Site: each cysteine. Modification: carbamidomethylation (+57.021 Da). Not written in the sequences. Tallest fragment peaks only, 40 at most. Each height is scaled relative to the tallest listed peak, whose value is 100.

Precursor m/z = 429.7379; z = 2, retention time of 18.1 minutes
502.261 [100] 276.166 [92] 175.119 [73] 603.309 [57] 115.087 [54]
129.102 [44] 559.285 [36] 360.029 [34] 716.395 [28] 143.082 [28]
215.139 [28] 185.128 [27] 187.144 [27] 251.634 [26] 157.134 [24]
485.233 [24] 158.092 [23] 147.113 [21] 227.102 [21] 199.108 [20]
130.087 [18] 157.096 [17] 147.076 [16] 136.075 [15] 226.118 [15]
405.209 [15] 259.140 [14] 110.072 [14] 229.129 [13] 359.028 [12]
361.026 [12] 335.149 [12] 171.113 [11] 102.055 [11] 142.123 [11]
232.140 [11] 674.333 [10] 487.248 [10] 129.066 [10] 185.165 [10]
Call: AAITPETR [firm, 99%]
Modifications: none | Elemental formula: C36H63N11O13 | Calculated mass: 857.4607 Da | Explained intensity: 67% | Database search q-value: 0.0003 | Observed mass: 857.461 Da | Residues whose order the peaks leave open: none
Annotation:
502.261 [100] [y4] 276.166 [92] [y2] 175.119 [73] [y1] 603.309 [57] [y5] 115.087 [54] [a2]
129.102 [44] [n/a] 559.285 [36] [n/a] 360.029 [34] [n/a] 716.395 [28] [y6] 143.082 [28] [b2]
215.139 [28] [int(IT)] 185.128 [27] [int(AI)] 187.144 [27] [int(IT-CO)] 251.634 [26] [y4++] 157.134 [24] [int(AI-CO)]
485.233 [24] [y4-NH3] 158.092 [23] [y1-NH3] 147.113 [21] [n/a] 227.102 [21] [int(PE)] 199.108 [20] [int(TP)]
130.087 [18] [n/a] 157.096 [17] [n/a] 147.076 [16] [n/a] 136.075 [15] [n/a] 226.118 [15] [n/a]
405.209 [15] [y3] 259.140 [14] [y2-NH3] 110.072 [14] [n/a] 229.129 [13] [n/a] 359.028 [12] [n/a]
361.026 [12] [n/a] 335.149 [12] [n/a] 171.113 [11] [int(TP-CO)] 102.055 [11] [E immonium] 142.123 [11] [n/a]
232.140 [11] [n/a] 674.333 [10] [n/a] 487.248 [10] [n/a] 129.066 [10] [n/a] 185.165 [10] [n/a]

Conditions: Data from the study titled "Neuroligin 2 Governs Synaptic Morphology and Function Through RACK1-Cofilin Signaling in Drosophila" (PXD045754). Taxon: Drosophila melanogaster. Recorded for this sample: extract: affinity pull-down. Proteolytic enzyme: trypsin. Fragmentation was carried out by HCD, with Q Exactive as the instrument.